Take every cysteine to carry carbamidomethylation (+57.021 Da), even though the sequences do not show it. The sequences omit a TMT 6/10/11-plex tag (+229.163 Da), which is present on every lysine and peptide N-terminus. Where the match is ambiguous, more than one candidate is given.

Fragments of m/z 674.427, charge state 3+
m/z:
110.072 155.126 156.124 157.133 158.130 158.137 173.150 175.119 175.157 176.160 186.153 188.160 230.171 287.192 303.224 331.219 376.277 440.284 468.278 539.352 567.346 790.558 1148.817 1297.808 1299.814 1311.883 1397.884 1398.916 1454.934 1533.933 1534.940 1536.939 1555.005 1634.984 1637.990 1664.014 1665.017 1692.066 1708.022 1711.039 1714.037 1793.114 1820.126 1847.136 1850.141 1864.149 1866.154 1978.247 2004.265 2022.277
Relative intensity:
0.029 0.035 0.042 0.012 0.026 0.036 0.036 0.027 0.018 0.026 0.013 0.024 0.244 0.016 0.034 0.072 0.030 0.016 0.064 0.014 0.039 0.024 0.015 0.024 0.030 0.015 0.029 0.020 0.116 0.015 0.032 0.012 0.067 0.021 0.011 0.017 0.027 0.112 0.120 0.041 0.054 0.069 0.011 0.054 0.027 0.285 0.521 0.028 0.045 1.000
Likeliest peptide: THVGSYKGKK
ID confidence: high, 90%
Elemental formula: C81[13C]16H161N19[15N]4O22 | Monoisotopic mass: 2020.2605 Da | Intensity explained: 18% | Bonds covered: 5 of 9 | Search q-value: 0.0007 | Source protein: G-rich sequence factor 1 (GRSF1, Q12849) | Protein positions: 331-340 | Neutral mass: 2020.259 Da
Peak identities: 376.277 y1, 790.558 y3, 1454.934 y7, 331.219 b1, 468.278 b2, 567.346 b3, 303.224 a1, 440.284 a2, 539.352 a3, 110.072 Imm-H, 230.171 intact tag

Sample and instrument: The sample originates from Homo sapiens. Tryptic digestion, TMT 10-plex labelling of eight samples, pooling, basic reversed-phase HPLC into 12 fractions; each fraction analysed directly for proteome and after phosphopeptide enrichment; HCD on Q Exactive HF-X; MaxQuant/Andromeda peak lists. Sample conditions: strain: iPSC line with NKX2-1 GFP and SFTPC tdTomato reporters; material: iPSC-derived alveolar epithelial type 2 cells; genotype: doxycycline-inducible KRAS G12D in AAVS1; extract: whole proteome; tmt mix: doxycycline vs vehicle. Proteins were digested with trypsin. Which instrument? Q Exactive HF-X. Multiply charged fragments may be listed at their singly charged m/z, since the data were charge-deconvoluted.